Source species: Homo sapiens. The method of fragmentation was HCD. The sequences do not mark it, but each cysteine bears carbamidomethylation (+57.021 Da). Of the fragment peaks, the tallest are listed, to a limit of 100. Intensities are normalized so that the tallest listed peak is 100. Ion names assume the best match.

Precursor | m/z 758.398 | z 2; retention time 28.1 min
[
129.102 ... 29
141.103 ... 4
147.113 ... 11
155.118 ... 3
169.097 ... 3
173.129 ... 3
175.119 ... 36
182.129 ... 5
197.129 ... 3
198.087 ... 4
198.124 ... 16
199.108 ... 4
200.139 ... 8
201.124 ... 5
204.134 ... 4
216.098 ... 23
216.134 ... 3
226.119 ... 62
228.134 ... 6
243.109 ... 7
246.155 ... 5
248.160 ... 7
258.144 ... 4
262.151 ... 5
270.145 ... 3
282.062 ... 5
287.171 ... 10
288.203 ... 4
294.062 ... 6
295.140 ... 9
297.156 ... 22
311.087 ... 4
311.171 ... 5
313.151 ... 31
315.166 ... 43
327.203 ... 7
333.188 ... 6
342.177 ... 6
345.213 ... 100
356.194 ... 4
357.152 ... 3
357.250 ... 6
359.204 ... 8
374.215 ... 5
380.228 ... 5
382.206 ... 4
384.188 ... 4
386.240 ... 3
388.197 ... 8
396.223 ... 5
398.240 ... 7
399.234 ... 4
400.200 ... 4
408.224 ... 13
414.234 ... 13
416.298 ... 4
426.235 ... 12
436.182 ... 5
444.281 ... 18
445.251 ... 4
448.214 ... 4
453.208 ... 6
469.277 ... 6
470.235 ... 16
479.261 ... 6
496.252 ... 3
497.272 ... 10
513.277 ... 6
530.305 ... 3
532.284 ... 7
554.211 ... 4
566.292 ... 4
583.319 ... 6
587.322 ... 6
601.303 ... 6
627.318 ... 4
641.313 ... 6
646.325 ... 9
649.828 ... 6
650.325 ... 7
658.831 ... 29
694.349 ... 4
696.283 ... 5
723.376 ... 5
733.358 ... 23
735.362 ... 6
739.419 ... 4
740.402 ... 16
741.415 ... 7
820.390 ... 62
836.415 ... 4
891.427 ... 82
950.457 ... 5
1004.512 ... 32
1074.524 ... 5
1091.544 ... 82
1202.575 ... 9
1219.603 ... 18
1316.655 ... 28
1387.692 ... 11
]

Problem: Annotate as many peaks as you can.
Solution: y1 (175.119) | y2 (246.155) | y3 (374.215) | y4 (445.251) | y5 (532.284) | y6 (646.325) | y7 (733.358) | y8 (820.390) | y9 (891.427) | y10 (1004.512) | y11 (1091.544) | y12 (1219.603) | y13 (1316.655) | y13^2 (658.831) | y14 (1387.692) | y14^2 (694.349) | b2 (200.139) | y11-NH3 (1074.524) | y12-NH3 (1202.575) | y12-H2O^2 (601.303) | y13-H2O^2 (649.828) | b2-H2O (182.129) | b4-NH3 (408.224) | internal AP-CO (141.103) | internal AP (169.097) | internal SL-CO (173.129) | internal QS-H2O (198.087) | internal PQ-CO (198.124) | internal SL (201.124) | internal QS (216.098) | internal PQ (226.119) | internal PQS-H2O (295.140) | internal APQ (297.156) | internal PQS (313.151) | internal APQS (384.188) | internal PQSL (426.235) | internal PQSLA (497.272) | y13-H2O^2 iso1 (650.325)

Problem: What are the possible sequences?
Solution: KAPQSLASSNSAQAR (99%)

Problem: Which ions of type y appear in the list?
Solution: y1, y2, y3, y4, y5, y6, y7, y8, y9, y10, y11, y12, y13 and y14.

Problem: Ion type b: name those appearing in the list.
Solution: b2.

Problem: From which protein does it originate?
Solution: Neuronal migration protein doublecortin (DCX, O43602), residues 157 to 171.

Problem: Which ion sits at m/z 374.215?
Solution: m/z 374.215 is labelled y3, which refers to the last 3 residues (QAR), charge 1+.